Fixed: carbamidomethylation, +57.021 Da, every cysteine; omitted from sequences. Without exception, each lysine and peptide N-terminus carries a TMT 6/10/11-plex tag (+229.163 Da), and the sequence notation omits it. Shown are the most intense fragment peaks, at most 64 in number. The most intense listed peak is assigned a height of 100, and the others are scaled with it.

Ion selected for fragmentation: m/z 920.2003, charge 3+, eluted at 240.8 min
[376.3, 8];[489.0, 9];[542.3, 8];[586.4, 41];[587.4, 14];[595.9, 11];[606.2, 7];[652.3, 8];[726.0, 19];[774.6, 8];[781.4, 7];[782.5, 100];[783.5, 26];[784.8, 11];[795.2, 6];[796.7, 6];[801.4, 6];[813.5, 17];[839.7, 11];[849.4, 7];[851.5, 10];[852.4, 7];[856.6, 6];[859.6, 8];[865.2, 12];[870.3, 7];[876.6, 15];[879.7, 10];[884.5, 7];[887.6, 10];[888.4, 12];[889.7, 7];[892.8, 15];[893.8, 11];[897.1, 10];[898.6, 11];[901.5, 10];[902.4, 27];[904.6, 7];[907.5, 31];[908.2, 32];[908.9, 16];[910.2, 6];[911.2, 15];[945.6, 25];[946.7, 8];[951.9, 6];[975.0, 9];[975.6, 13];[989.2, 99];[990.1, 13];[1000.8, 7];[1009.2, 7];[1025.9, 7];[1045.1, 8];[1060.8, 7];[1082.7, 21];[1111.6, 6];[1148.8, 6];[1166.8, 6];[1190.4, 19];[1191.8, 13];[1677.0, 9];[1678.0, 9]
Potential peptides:
- NLQLDYVDLFLIHYPVPIK (prob. 90%)
Theoretical neutral mass: 2757.5875 Da; Mass error: -3.1 ppm; Matched intensity: 50%; Precursor neutral mass: 2757.579 Da
Fragment ions: 782.5 (y5), 989.2 (b14^2+), 586.4 (y3), 907.5 (b13^2+), 783.5 (y5 isotope), 945.6 (y6), 1082.7 (y7), 726.0 (b10^2+), 813.5 (b5), 587.4 (y3 isotope), 595.9 (b8^2+), 898.6 (b13-H2O^2+), 1678.0 (b12 isotope), 1677.0 (b12), 376.3 (y1), 542.3 (y7^2+), 652.3 (b9^2+), 946.7 (y6 isotope)

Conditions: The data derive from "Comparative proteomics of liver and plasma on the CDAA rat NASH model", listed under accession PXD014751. Sample origin: Rattus norvegicus. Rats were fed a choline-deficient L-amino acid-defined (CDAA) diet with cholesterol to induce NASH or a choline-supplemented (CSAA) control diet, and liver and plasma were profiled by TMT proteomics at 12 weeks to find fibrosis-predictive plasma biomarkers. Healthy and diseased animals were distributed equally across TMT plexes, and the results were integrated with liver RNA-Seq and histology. Digestion was done with trypsin. Spectra from Orbitrap Fusion Lumos, fragmentation method CID. Low-resolution MS/MS; allow 0.5 m/z on fragment masses.